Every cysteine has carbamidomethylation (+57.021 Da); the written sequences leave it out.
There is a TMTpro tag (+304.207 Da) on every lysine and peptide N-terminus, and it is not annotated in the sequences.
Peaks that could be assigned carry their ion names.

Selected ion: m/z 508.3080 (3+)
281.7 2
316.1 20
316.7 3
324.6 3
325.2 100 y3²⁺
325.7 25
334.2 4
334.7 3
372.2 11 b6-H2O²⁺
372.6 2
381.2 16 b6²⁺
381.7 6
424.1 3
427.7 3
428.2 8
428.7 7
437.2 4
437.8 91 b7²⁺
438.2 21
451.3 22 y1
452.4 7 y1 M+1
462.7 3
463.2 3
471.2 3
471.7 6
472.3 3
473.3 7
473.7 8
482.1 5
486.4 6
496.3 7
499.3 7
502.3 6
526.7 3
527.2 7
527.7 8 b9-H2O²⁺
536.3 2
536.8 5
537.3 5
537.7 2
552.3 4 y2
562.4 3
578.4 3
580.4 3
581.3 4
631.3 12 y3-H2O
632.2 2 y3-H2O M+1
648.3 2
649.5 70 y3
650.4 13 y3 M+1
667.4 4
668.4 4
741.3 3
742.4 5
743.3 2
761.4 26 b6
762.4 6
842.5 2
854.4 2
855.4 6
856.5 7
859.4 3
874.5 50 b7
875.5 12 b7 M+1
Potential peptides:
1) GGPSTGLPTK	near certain
Elemental formula: C55[13C]14H117N13[15N]4O20
Monoisotopic mass: 1521.9012 Da
Precursor neutral mass: 1521.902 Da

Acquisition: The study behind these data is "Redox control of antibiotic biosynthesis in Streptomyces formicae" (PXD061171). Taxon: Streptomyces formicae. Digestion protease: trypsin. Data were collected with CID fragmentation on Orbitrap Eclipse. Fragments were measured at unit resolution, so match them within 0.5 m/z.